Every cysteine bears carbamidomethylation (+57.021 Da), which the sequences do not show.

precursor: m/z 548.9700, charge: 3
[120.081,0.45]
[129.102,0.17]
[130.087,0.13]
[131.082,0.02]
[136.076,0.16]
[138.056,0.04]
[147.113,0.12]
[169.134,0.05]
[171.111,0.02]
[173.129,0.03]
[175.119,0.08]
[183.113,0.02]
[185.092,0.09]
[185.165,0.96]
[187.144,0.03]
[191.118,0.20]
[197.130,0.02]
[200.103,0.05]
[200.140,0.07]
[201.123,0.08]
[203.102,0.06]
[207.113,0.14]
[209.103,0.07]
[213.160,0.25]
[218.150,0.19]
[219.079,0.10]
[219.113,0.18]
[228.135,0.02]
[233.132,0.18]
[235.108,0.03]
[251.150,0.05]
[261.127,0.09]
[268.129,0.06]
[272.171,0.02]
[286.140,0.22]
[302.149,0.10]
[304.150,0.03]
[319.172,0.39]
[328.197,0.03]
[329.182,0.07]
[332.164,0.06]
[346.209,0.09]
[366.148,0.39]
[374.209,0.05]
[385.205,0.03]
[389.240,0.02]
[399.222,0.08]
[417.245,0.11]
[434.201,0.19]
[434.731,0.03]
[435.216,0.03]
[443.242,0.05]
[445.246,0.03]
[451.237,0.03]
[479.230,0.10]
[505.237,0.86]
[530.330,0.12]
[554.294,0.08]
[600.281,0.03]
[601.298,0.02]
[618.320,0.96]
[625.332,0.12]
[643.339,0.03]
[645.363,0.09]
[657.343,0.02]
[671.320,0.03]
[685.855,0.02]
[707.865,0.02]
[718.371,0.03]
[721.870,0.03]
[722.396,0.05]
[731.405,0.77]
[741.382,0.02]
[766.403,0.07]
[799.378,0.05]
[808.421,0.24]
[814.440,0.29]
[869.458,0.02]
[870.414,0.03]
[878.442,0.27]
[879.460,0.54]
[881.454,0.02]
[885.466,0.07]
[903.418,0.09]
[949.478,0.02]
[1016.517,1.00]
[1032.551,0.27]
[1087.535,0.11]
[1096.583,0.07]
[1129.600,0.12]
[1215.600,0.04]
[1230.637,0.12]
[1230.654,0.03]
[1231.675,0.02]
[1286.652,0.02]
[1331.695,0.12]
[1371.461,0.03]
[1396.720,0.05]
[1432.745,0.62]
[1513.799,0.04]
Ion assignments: 129.102 y1-H2O+; 130.087 y1-NH3+; 136.076 imm. Y; 147.113 y1+; 185.165 a2+; 200.140 y2-H2O+; 201.123 y2-NH3+; 213.160 b2+; 218.150 y2+; 286.140 internal-TTT-H2O; 304.150 internal-TTT; 328.197 y3-H2O+; 329.182 y3-NH3+; 346.209 y3+; 417.245 y4+; 530.330 y5+; 645.363 y6+; 657.343 y12-H2O++; 707.865 y13-H2O++; 741.382 b14-NH3++; 766.403 y14++; 808.421 y7+; 879.460 y8+; 1016.517 y9+; 1129.600 y10+; 1230.654 y11+; 1331.695 y12+; 1432.745 y13+; 1513.799 y14-H2O+
Best candidate: LVTTTIHAYDLAQAK (0.99)
Modified residues: none; Error: -0.1 ppm; Source protein: PHO88 protein (SMACR_08796, A0A8S8ZDN2); Protein positions: 81-95; Neutral mass: 1643.888 Da; Order taken from the database: none

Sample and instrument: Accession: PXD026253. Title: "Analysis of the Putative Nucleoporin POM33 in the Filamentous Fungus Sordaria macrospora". The sample was obtained from Sordaria macrospora. The sample: material: mycelium; medium: biomalt maize medium (BMM), liquid; time: 3 days growth; extract: anti-TagRFP-T pulldown, in-gel tryptic digest. Cleaved with trypsin. The peptides were measured on Q Exactive HF. Peaks come from MaxQuant's processed lists, in which most multiply charged fragments are given as 1+.